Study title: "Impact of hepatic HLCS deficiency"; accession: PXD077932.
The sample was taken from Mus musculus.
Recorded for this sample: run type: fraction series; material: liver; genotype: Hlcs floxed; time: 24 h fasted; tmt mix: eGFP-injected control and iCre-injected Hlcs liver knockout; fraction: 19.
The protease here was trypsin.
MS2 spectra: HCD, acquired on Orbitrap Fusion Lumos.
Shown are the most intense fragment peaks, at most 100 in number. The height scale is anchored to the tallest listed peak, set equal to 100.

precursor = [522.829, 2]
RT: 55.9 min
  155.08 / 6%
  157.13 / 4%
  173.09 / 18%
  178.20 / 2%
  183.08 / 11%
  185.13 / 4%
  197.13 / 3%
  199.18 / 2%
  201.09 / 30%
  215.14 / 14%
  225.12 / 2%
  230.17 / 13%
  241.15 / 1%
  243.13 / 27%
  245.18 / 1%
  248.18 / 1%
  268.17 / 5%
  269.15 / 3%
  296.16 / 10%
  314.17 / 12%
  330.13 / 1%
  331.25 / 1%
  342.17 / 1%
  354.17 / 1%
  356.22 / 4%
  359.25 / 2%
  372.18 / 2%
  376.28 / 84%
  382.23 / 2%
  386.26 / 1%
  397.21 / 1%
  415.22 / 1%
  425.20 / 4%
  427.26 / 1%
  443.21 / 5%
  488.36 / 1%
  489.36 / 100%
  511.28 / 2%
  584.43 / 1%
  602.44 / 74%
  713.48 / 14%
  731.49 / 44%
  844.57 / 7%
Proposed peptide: EALELLK(+229.16)
Confidence in the match: uncertain, 50%
Lower-ranked matches: EALELIK(+229.16) (uncertain, 50%)
Annotated peaks, assuming the first: 376.28: y1 | 489.36: y2 | 602.44: y3 | 731.49: y4 | 844.57: y5 | 201.09: b2 | 314.17: b3 | 443.21: b4 | 359.25: y1-NH3 | 584.43: y3-H2O | 713.48: y4-H2O | 183.08: b2-H2O | 296.16: b3-H2O | 425.20: b4-H2O | 173.09: a2 | 415.22: a4 | 157.13: int(AL-CO) | 185.13: int(AL) | 215.14: int(LE-CO) | 225.12: int(LE-H2O) | 243.13: int(LE) | 356.22: int(LEL) | 427.26: int(ALEL) | 230.17: intact tag